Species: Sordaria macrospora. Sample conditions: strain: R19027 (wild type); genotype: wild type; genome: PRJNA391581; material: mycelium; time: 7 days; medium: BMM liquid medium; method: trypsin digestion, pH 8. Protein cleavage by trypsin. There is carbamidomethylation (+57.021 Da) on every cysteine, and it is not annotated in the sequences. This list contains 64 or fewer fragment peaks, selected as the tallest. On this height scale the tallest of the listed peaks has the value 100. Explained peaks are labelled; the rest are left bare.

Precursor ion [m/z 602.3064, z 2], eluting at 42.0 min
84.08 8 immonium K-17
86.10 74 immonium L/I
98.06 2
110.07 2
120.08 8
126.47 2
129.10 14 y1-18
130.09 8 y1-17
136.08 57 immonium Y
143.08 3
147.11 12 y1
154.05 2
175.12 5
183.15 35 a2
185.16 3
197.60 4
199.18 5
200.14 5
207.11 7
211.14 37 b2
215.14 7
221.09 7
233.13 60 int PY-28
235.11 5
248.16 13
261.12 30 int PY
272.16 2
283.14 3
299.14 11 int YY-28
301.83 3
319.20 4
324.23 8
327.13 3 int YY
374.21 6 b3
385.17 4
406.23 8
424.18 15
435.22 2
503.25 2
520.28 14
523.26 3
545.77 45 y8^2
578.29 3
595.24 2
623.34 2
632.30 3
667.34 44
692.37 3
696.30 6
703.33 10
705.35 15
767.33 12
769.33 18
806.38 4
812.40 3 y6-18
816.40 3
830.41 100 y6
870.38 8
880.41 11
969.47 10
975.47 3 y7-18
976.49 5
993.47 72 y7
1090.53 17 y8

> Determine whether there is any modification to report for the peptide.
No.

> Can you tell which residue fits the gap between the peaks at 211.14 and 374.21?
The residue matching the gap of 163.07 is tyrosine (Y), residue mass 163.06.

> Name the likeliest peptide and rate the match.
{"IPYTQQYYK": "highly likely, 90%"}